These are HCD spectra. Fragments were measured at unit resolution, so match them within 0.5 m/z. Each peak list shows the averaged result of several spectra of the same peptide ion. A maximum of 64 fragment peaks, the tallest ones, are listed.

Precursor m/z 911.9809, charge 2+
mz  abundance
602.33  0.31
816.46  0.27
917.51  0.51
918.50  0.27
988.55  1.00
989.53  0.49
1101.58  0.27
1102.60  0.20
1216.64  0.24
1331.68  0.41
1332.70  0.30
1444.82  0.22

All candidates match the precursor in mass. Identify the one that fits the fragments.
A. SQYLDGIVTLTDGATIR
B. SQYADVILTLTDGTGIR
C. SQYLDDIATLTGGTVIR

The peptide is SQYLDDIATLTGGTVIR (C). b and y ions that find a matching peak: 3 for A, 1 for B and 8 for C.

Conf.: 99%
Peak annotations:
ion	m/z
y6	602.33
y8	816.46
y9	917.51
y9 iso1	918.50
y10	988.55
y10 iso1	989.53
y11	1101.58
y11 iso1	1102.60
y12	1216.64
y13	1331.68
y13 iso1	1332.70
y14	1444.82